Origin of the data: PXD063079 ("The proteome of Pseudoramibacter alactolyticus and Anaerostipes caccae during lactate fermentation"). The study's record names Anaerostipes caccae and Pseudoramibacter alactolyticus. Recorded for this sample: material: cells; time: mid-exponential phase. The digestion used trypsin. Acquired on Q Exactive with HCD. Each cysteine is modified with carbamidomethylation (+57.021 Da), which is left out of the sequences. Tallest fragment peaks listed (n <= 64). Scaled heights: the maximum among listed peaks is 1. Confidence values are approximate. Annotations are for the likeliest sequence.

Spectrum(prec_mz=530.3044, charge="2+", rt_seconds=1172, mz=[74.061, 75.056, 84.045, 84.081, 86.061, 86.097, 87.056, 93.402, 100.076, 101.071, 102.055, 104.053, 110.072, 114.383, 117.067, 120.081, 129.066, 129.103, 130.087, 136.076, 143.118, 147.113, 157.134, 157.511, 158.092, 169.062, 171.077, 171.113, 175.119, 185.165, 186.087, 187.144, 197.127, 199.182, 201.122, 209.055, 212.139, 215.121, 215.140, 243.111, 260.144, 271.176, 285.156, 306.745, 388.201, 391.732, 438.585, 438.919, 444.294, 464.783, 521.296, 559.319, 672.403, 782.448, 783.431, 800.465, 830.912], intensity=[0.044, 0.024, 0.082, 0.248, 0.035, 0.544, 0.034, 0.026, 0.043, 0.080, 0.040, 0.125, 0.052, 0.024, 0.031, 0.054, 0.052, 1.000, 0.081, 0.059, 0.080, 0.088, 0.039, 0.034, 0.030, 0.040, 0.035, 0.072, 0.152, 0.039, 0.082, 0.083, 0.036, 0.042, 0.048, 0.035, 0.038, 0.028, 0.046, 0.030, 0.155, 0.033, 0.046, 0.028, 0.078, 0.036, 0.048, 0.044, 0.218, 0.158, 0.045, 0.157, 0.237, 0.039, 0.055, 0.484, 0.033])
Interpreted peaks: y1 (175.12) | y4 (444.29) | y5 (559.32) | y6 (672.40) | y7 (800.47) | y8++ (464.78) | b2 (260.14) | b3 (388.20) | y1-NH3 (158.09) | y2-NH3 (271.18) | y7-H2O (782.45) | y7-NH3 (783.43) | y7-H2O++ (391.73) | prec-H2O++ (521.30) | immonium Q-NH3 (84.05) | immonium K-NH3 (84.08) | immonium L/I (86.10) | immonium Q (101.07) | immonium M (104.05)
Proposed sequence: MKQIDGVIR
Estimated confidence: 0.99
Calculated monoisotopic mass: 1058.5906 Da
Mass error: +3.4 ppm
Intensity explained: 52%
Protein match: D-3-phosphoglycerate dehydrogenase (pdxB, B0MCE6)
Position in protein: 374-382
Protein's organism: Anaerostipes caccae
Precursor neutral mass: 1058.594 Da